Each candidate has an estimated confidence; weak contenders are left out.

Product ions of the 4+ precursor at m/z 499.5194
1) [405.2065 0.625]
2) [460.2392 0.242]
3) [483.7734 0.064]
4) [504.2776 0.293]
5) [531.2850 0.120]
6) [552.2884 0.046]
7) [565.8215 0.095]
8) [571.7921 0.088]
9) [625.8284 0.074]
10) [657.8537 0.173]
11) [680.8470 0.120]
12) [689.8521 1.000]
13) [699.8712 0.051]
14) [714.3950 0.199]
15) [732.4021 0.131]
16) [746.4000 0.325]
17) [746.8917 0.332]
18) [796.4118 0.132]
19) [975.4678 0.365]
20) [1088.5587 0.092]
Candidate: M(ox)KKPPFNRFSEIVSGGGK
ID confidence: 90%
Could also be: none close
Formula: C89H143N25O25S | Intensity explained: 64% | Cleavages seen: 6 of 17 | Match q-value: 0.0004 | Observed mass: 1994.048 Da
Marked peaks: 405.2065: y5, 504.2776: y6 +V, 746.4000: y8 +EI, 625.8284: y12 2+, 796.4118: y15 2+ +PPF, 531.2850: y15 3+, 689.8521: b11 2+, 460.2392: b11 3+, 680.8470: b11-H2O 2+

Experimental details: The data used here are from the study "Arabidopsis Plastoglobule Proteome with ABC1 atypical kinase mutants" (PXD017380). The sample was taken from Arabidopsis thaliana. Conditions of this sample: strain: Col-0; time: 2.5 weeks growth; medium: soil, 16 hour photoperiod. Protein cleavage by trypsin. Measurements were performed with Q Exactive as the instrument.